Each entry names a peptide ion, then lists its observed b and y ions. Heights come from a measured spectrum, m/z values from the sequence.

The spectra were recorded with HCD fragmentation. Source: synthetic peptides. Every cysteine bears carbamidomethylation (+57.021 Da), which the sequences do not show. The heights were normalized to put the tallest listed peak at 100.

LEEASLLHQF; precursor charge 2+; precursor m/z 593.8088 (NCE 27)
166.086 <3> <y1>
243.134 <98> <b2>
294.145 <7> <y2>
372.177 <23> <b3>
431.204 <43> <y3>
443.214 <8> <b4>
472.745 <1> <y8++>
511.269 <2> <b9++>
530.246 <3> <b5>
537.267 <3> <y9++>
544.288 <25> <y4>
643.330 <3> <b6>
657.372 <16> <y5>
744.404 <42> <y6>
815.441 <47> <y7>
893.473 <3> <b8>
944.484 <100> <y8>
1021.531 <2> <b9>
1073.526 <24> <y9>

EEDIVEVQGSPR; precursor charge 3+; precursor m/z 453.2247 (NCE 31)
175.119 <36> <y1>
259.092 <7> <b2>
272.172 <10> <y2>
272.646 <3> <y5++>
322.180 <3> <y6++>
359.204 <3> <y3>
374.119 <33> <b3>
416.225 <92> <y4>
487.203 <29> <b4>
544.284 <100> <y5>
586.272 <24> <b5>
643.352 <36> <y6>
715.314 <18> <b6>
772.395 <17> <y7>
871.463 <5> <y8>

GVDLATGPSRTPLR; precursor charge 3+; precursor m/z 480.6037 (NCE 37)
157.097 <42> <b2>
175.119 <48> <y1>
272.124 <33> <b3>
288.203 <2> <y2>
365.222 <3> <y6++>
385.256 <11> <y3>
413.748 <6> <y7++>
442.259 <20> <y8++>
486.303 <10> <y4>
492.783 <47> <y9++>
528.301 <83> <y10++>
584.844 <64> <y11++>
633.346 <14> <b13++>
642.357 <100> <y12++>
883.511 <1> <y8>

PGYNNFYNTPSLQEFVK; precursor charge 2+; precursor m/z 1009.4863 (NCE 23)
147.113 <13> <y1>
155.081 <2> <b2>
246.181 <9> <y2>
318.145 <8> <b3>
393.250 <16> <y3>
432.188 <14> <b4>
522.292 <17> <y4>
546.231 <13> <b5>
650.351 <10> <y5>
693.299 <24> <b6>
763.435 <7> <y6>
850.467 <3> <y7>
856.362 <21> <b7>
932.449 <9> <y15++>
947.520 <100> <y8>
960.960 <6> <y16++>
970.405 <22> <b8>
1048.567 <40> <y9>
1071.453 <44> <b9>
1162.610 <49> <y10>
1325.674 <58> <y11>
1368.622 <8> <b12>
1472.742 <17> <y12>
1496.680 <7> <b13>
1586.785 <9> <y13>
1625.723 <9> <b14>
1700.828 <8> <y14>
1772.792 <6> <b15>
1871.860 <6> <b16>

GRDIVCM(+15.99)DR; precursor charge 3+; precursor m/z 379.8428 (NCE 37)
175.119 <32> <y1>
214.130 <7> <b2>
290.146 <12> <y2>
329.157 <100> <b3>
437.181 <8> <y3>
442.241 <41> <b4>
541.309 <7> <b5>
597.212 <8> <y4>

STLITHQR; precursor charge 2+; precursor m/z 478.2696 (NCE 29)
175.119 <11> <y1>
189.087 <20> <b2>
271.146 <9> <y4++>
302.171 <15> <b3>
303.178 <13> <y2>
327.688 <13> <y5++>
384.230 <24> <y6++>
415.255 <3> <b4>
434.754 <8> <y7++>
440.236 <25> <y3>
516.303 <1> <b5>
541.284 <100> <y4>
654.368 <67> <y5>
767.452 <41> <y6>
781.420 <1> <b7>

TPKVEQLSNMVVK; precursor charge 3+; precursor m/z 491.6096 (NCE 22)
147.113 <10> <y1>
199.108 <2> <b2>
246.181 <9> <y2>
278.160 <1> <b5++>
339.186 <8> <y6++>
342.190 <34> <b6++>
345.250 <4> <y3>
395.728 <10> <y7++>
398.732 <30> <b7++>
426.271 <1> <b4>
442.248 <11> <b8++>
459.758 <1> <y8++>
476.290 <8> <y4>
499.269 <3> <b9++>
555.314 <6> <b5>
564.790 <7> <b10++>
590.333 <28> <y5>
614.324 <6> <b11++>
637.860 <8> <y11++>
663.858 <2> <b12++>
677.365 <100> <y6>
683.372 <56> <b6>
686.387 <24> <y12++>
790.449 <33> <y7>
796.456 <9> <b7>

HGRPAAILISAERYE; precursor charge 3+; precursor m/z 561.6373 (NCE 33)
148.060 <5> <y1>
260.143 <2> <b5++>
295.662 <16> <b6++>
311.124 <2> <y2>
352.204 <56> <b7++>
377.672 <1> <y6++>
408.746 <70> <b8++>
434.214 <2> <y7++>
465.288 <9> <b9++>
467.225 <7> <y3>
508.804 <4> <b10++>
519.279 <1> <b5>
590.316 <26> <b6>
596.267 <12> <y4>
667.305 <24> <y5>
703.400 <51> <b7>
754.337 <100> <y6>
773.423 <10> <y14++>
816.484 <41> <b8>
867.421 <43> <y7>
929.568 <2> <b9>
980.505 <13> <y8>

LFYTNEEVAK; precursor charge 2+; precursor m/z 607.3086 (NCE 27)
147.113 <3> <y1>
218.150 <4> <y2>
261.160 <34> <b2>
317.218 <3> <y3>
424.223 <3> <b3>
446.261 <3> <y4>
477.232 <9> <y8++>
525.271 <1> <b4>
550.767 <4> <y9++>
575.304 <3> <y5>
689.346 <14> <y6>
790.394 <37> <y7>
953.457 <100> <y8>
1100.526 <15> <y9>

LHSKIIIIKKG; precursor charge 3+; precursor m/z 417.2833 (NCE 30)
204.134 <88> <y2>
233.642 <7> <b4++>
251.150 <100> <b2>
279.702 <19> <y5++>
290.184 <33> <b5++>
332.229 <81> <y3>
336.244 <16> <y6++>
338.182 <15> <b3>
346.726 <31> <b6++>
392.786 <3> <y7++>
403.268 <7> <b7++>
445.313 <76> <y4>
456.834 <2> <y8++>
466.277 <38> <b4>
500.350 <38> <y9++>
558.397 <80> <y5>
568.879 <31> <y10++>
579.361 <56> <b5>
671.481 <28> <y6>
692.445 <28> <b6>
784.565 <12> <y7>
805.529 <10> <b7>

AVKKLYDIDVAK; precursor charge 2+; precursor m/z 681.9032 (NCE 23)
147.113 <17> <y1>
171.113 <4> <b2>
218.150 <24> <y2>
299.208 <9> <b3>
317.218 <25> <y3>
427.303 <24> <b4>
432.245 <10> <y4>
523.798 <5> <b9++>
532.803 <10> <y9++>
540.387 <24> <b5>
545.329 <34> <y5>
573.332 <6> <b10++>
596.850 <100> <y10++>
608.850 <12> <b11++>
646.385 <7> <y11++>
660.356 <18> <y6>
703.450 <10> <b6>
818.477 <23> <b7>
823.420 <44> <y7>
931.561 <7> <b8>
936.504 <54> <y8>
1046.588 <21> <b9>
1064.599 <49> <y9>
1145.656 <15> <b10>
1192.694 <9> <y10>
1216.694 <13> <b11>